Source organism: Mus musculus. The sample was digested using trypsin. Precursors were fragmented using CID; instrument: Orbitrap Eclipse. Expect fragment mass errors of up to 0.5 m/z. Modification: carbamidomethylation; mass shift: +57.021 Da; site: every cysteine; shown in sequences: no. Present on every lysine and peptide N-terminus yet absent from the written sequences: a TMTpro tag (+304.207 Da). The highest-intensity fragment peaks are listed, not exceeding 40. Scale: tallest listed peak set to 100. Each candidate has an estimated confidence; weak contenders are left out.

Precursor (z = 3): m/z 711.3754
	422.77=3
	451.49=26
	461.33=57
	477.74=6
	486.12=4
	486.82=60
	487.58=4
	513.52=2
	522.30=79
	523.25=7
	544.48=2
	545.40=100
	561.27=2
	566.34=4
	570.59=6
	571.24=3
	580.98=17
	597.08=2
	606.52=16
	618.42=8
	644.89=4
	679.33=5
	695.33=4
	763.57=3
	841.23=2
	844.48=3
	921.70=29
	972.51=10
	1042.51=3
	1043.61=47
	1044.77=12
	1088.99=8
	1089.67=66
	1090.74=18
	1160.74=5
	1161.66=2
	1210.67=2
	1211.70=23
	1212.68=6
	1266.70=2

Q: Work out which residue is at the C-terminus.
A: That is lysine (K).

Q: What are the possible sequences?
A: GQAGPEGAAPAPEEDK
Estimated confidence: confident, 99%

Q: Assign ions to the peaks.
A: 451.49 (y1+ +K), 566.34 (y2+ +D), 695.33 (y3+ +E), 921.70 (y5+ +PE), 461.33 (y5++), 1089.67 (y7+ +PA), 545.40 (y7++), 1160.74 (y8+ +A), 580.98 (y8++), 644.89 (y10++ +GA), 561.27 (b3+ +GQA), 618.42 (b4+ +G), 844.48 (b6+ +PE), 972.51 (b8+ +GA), 486.82 (b8++), 1043.61 (b9+ +A), 522.30 (b9++), 1211.70 (b11+ +PA), 606.52 (b11++), 544.48 (b3-NH3+), 513.52 (b9-H2O++), 1044.77 (b9+ iso1), 1090.74 (y7+ iso1), 1161.66 (y8+ iso1), 1212.68 (b11+ iso1)